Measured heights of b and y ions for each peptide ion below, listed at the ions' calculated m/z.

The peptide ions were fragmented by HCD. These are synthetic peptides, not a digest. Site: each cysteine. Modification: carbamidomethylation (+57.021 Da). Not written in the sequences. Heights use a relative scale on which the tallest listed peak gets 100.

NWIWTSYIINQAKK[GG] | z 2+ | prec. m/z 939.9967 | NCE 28
261.156 13.0 y1
301.130 92.0 b2
389.251 17.0 y2
414.214 80.0 b3
460.288 14.0 y3
588.346 12.0 y4
600.293 18.0 b4
701.341 6.0 b5
702.389 36.0 y5
733.394 7.0 y11(2+)
789.936 15.0 y12(2+)
815.473 39.0 y6
882.975 18.0 y13(2+)
928.557 36.0 y7
951.436 5.0 b7
1064.520 7.0 b8
1091.621 23.0 y8
1178.653 50.0 y9
1279.700 71.0 y10
1465.780 100.0 y11
1578.864 24.0 y12

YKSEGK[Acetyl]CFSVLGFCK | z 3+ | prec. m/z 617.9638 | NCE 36
147.113 12.0 y1
292.166 17.0 b2
307.143 84.0 y2
312.662 4.0 y5(2+)
368.187 2.0 b6(2+)
379.198 5.0 b3
448.203 5.0 b7(2+)
454.212 23.0 y3
508.240 8.0 b4
511.233 100.0 y4
565.262 6.0 b5
624.317 92.0 y5
723.386 29.0 y6
735.367 23.0 b6
810.418 39.0 y7
895.398 13.0 b7
957.486 11.0 y8
1042.466 2.0 b8
1117.517 8.0 y9
1129.498 5.0 b9
1228.567 5.0 b10

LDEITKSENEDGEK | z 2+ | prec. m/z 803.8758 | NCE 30
147.113 23.0 y1
229.118 41.0 b2
333.177 52.0 y3
358.161 100.0 b3
448.204 20.0 y4
471.245 16.0 b4
518.233 3.0 y9(2+)
568.757 20.0 y10(2+)
572.293 13.0 b5
577.246 4.0 y5
625.299 22.0 y11(2+)
689.820 67.0 y12(2+)
691.289 14.0 y6
747.334 30.0 y13(2+)
787.420 7.0 b7
820.332 14.0 y7
907.364 90.0 y8
1035.459 54.0 y9
1136.507 100.0 y10
1159.548 3.0 b10
1249.591 12.0 y11
1274.575 16.0 b11
1378.633 9.0 y12
1460.639 4.0 b13